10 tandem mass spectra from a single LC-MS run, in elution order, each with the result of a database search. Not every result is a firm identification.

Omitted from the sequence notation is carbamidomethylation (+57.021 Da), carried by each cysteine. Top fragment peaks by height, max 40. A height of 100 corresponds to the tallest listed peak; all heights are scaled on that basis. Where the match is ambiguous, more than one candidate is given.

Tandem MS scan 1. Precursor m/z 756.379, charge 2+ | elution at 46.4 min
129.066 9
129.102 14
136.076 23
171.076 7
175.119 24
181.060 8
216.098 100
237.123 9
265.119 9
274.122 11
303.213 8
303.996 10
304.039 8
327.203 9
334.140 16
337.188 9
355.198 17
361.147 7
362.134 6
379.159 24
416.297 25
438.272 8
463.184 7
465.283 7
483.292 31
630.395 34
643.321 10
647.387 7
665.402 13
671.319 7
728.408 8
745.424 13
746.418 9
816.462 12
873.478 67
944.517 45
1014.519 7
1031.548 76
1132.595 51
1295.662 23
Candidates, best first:
- TNYTSAGADVDIKR isolated at M+1: 99%
Bonds covered: 11 of 13; Order not fixed by the main ion series: T1-N2, V10-D11
Fragment assignments:
216.098: b2
1031.548: y10
873.478: y8
1132.595: y11
944.517: y9
630.395: y5
416.297: y3
379.159: b3
175.119: y1
136.076: Imm-Y
1295.662: y12
745.424: y6
816.462: y7
237.123: int(YT-CO)
129.066: int(AG)
265.119: int(YT)
303.213: y2
361.147: b3-H2O
463.184: b4-NH3
1014.519: y10-NH3
362.134: b3-NH3

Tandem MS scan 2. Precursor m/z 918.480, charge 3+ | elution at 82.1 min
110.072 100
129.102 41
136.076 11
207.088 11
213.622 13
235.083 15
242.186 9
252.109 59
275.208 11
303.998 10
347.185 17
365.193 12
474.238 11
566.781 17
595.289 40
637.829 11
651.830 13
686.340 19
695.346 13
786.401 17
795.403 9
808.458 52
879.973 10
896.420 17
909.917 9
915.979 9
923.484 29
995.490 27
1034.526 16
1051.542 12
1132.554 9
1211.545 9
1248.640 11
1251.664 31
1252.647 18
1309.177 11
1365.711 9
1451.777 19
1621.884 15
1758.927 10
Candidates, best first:
- HNLTTSQNVHGISLSIQN[+0.9840]SFGELKK: 98%
Bonds covered: 14 of 24; Order not fixed by the main ion series: H1-N2, T4-N8, S19-L23
Fragment assignments:
110.072: Imm-H
252.109: b2
808.458: y7
129.102: y1-H2O
595.289: b11^2
1251.664: y11
923.484: y8
995.490: b9
1451.777: y13
686.340: b13-H2O^2
896.420: b8
347.185: b3-H2O
786.401: b15-H2O^2
566.781: b10^2
1034.526: y9-NH3
235.083: b2-NH3
1621.884: y15
695.346: b13^2
651.830: b12^2
1051.542: y9
365.193: b3
275.208: y2
879.973: y16^2
1758.927: y16
915.979: b17^2
242.186: int(LK)
1132.554: b10
795.403: b15^2

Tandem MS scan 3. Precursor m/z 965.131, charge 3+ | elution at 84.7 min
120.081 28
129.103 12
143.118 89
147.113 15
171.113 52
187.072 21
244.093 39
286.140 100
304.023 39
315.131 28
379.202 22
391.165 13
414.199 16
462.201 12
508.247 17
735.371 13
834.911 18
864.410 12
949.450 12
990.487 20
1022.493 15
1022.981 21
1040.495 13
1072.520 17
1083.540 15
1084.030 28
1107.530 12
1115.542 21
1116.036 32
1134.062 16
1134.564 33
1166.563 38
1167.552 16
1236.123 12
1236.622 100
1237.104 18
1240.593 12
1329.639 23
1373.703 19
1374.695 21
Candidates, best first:
- AVDAGFTSVM[+15.9949]IDASHHPFKENLEMTK isolated at M+2: 99%
Bonds covered: 13 of 25; Order not fixed by the main ion series: A1-V2, A4-G5, F6-T7, S8-V9, M10-D12, A13-H15, P17-K19, N21-L22, M24-T25
Fragment assignments:
1236.622: y10
286.140: b3
143.118: a2
171.113: b2
244.093: int(EN)
1116.036: y19^2 13C
120.081: Imm-F
379.202: y3
1374.695: y11 13C
1115.542: y19^2
187.072: int(DA)
990.487: y17-CH4SO^2
1373.703: y11
834.911: y14^2
508.247: y4
414.199: b5
1083.540: y19-CH4SO^2
1022.493: y17^2
147.113: y1
735.371: y6
391.165: int(DAGF)
129.103: y1-H2O
864.410: y7

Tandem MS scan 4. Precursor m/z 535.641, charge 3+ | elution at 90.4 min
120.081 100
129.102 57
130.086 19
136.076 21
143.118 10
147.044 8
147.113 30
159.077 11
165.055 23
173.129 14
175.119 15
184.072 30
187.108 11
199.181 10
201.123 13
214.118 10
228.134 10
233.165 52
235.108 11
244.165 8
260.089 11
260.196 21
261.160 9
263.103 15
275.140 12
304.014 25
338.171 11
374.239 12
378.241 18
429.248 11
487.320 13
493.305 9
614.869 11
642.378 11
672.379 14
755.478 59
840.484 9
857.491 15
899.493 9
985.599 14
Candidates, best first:
- LFDSGVKQEIINLK isolated at M+1: 99%
Bonds covered: 7 of 13; Order not fixed by the main ion series: L1-F2, S4-V6, K7-I10
Fragment assignments:
120.081: Imm-F
129.102: y1-H2O
233.165: a2
147.113: y1
260.196: y2
130.086: y1-NH3
263.103: int(FD)
672.379: y12^2
985.599: y8
487.320: y4
374.239: y3
614.869: y11^2
235.108: int(FD-CO)
260.089: int(DSG)
228.134: int(IN)
261.160: b2
840.484: y7-NH3
493.305: y8^2
244.165: y4^2

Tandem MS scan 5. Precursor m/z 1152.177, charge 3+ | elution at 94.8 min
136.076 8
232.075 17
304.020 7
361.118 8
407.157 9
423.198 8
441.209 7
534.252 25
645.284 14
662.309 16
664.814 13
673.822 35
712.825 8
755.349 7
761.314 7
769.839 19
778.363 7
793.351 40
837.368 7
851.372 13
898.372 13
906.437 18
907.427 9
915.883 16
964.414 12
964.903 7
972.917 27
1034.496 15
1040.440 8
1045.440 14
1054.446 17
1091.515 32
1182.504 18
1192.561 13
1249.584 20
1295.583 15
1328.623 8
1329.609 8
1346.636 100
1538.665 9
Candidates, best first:
- ACESEALHFHIQDYENYPGTGGAIMQGGSGEK isolated at M+1: 99%
Bonds covered: 20 of 31; Order not fixed by the main ion series: A1-C2, S4-L7, Q12-D13, G22-A23, G27-K32
Fragment assignments:
1346.636: y15
793.351: y8
673.822: y15^2
1091.515: y12
972.917: b16^2
534.252: y6
1249.584: y14
769.839: b13^2
906.437: y9
1182.504: b10
1054.446: b17^2
232.075: b2
915.883: b15^2
662.309: y7
1295.583: b11
1034.496: y11
645.284: y7-NH3
1045.440: b9
664.814: y15-H2O^2
851.372: b14^2
898.372: b8
1192.561: y13
1538.665: b13
407.157: int(QDY)
1329.609: y15-NH3
136.076: Imm-Y
1328.623: y15-H2O
361.118: b3
761.314: b7
441.209: int(PGTGGA)
755.349: y16^2

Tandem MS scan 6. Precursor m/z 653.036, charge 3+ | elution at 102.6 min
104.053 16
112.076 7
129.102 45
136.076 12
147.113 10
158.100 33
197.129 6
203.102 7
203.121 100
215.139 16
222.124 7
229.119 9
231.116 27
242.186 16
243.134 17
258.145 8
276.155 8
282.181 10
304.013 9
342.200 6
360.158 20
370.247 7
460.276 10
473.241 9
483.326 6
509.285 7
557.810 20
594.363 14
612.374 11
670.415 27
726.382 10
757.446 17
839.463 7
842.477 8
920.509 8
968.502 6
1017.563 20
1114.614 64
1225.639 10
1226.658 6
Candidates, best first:
- MVEILKQPPYSPLAIEK isolated at M+1: 99%
Bonds covered: 11 of 16; Order not fixed by the main ion series: M1-V2, L5-Q7, P12-L13, A14-I15
Fragment assignments:
203.121: a2
1114.614: y10
129.102: y1-H2O
231.116: b2
670.415: y6
360.158: b3
557.810: y10^2
1017.563: y9
243.134: int(EI)
757.446: y7
104.053: Imm-M
215.139: int(EI-CO)
242.186: int(LK)
136.076: Imm-Y
282.181: int(PLA)
1225.639: y11-NH3
147.113: y1
460.276: y4
229.119: int(VE)
473.241: b4
258.145: y2-H2O
842.477: b7
276.155: y2
920.509: y8
370.247: int(LKQ)
509.285: y9^2
483.326: int(ILKQ)
342.200: int(VEI)

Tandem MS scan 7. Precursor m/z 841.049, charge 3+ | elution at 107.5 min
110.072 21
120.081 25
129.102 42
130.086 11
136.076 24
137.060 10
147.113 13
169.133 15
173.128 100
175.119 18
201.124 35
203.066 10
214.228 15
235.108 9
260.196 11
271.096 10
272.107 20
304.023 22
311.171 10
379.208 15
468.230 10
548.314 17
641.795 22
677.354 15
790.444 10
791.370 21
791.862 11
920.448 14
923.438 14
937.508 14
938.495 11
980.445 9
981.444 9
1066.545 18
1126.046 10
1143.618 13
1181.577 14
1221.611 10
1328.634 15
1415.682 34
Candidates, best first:
- SISDSADGSADVSFDEFLESSAKR isolated at M+1: 90%
Bonds covered: 11 of 23; Order not fixed by the main ion series: S1-I2, S3-A6, D7-V12, S20-K23
Fragment assignments:
173.128: a2
201.124: b2
1415.682: y12
120.081: Imm-F
175.119: y1
1066.545: y9
548.314: y5
1328.634: y11
677.354: y6
1181.577: y10
937.508: y8
203.066: int(SD)
790.444: y7
235.108: int(SF)
980.445: y18^2

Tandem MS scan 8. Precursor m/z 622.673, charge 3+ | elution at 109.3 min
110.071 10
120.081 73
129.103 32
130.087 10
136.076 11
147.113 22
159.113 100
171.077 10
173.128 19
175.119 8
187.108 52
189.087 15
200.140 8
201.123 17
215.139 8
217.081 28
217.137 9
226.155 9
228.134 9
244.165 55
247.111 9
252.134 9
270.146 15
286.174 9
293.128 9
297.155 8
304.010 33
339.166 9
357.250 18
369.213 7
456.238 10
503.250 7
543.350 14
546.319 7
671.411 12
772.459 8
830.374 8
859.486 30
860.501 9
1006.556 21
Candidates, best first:
- SVVTSINSAFSTQSVLPK isolated at M+1: 99%
Bonds covered: 10 of 17; Order not fixed by the main ion series: S1-V2, T4-A9, S14-V15
Fragment assignments:
159.113: a2
120.081: Imm-F
244.165: y2
187.108: b2
129.103: y1-H2O
859.486: y8
147.113: y1
1006.556: y9
173.128: int(VT-CO)
357.250: y3
201.123: int(VT)
189.087: int(TS)
543.350: y5
671.411: y6
171.077: int(TS-H2O)
130.087: y1-NH3
286.174: b3
226.155: y2-H2O
228.134: int(IN)
772.459: y7
200.140: int(IN-CO)
369.213: b4-H2O

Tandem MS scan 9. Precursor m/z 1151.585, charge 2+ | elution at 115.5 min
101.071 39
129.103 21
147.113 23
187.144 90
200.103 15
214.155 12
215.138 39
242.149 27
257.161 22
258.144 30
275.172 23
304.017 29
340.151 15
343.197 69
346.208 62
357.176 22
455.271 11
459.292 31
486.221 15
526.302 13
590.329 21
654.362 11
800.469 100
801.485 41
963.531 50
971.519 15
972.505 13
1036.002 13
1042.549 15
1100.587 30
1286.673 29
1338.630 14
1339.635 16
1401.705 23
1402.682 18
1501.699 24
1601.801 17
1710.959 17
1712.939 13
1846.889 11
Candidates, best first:
- TIQLDESIDWHYPLMIAQK isolated at M+1: 99%
Bonds covered: 13 of 18; Order not fixed by the main ion series: T1-I2, L4-E6, S7-I8, P13-L14
Fragment assignments:
800.469: y7
187.144: a2
343.197: b3
346.208: y3
963.531: y8
101.071: Imm-Q
215.138: b2
459.292: y4
258.144: y2-NH3
1100.587: y9
1286.673: y10
242.149: int(IQ)
1501.699: b12
147.113: y1
1401.705: y11
275.172: y2
357.176: int(QLD)
257.161: y2-H2O
590.329: y5
129.103: y1-H2O
1601.801: y13
1339.635: b11 13C
486.221: int(QLDE)
200.103: int(AQ)
1338.630: b11
526.302: int(PLMIA)
214.155: int(IQ-CO)
455.271: int(PLMI)
654.362: int(PLMIAQ)

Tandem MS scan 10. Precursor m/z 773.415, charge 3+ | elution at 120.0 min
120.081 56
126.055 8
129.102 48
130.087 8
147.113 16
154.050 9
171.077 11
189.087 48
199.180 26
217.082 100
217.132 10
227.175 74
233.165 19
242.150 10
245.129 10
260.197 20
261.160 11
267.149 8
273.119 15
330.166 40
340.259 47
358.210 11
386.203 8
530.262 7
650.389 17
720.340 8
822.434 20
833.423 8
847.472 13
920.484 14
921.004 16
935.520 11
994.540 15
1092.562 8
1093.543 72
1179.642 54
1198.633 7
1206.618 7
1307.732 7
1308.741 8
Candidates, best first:
- SELFFSQ[+0.9840]GLKPFLGDSGFVLK isolated at M+1: 70%
- SELFFSQGLKPFLGDSGFVLK isolated at M+2: 20%
Fragment assignments under the best match:
217.082: b2
120.081: Imm-F
1179.642: y11
129.102: y1-H2O
189.087: a2
330.166: b3
260.197: y2
822.434: y8
233.165: int(LF-CO)
650.389: y6
921.004: y17^2
147.113: y1
994.540: y18^2
847.472: y16^2
261.160: int(LF)
358.210: int(PFL)
935.520: y9
217.132: int(PF-CO)
245.129: int(PF)
1308.741: y12 13C
130.087: y1-NH3
1307.732: y12
530.262: int(PFLGD)

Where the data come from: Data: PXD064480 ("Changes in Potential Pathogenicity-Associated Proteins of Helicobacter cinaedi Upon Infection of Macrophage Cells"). Sample origin: Helicobacter cinaedi CCUG 18818 = ATCC BAA-847. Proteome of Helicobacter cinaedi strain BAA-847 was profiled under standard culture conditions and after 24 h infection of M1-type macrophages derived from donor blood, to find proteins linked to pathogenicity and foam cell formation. Experimental condition: strain: ATCC BAA-847. The protease here was trypsin. Source instrument: Q Exactive HF.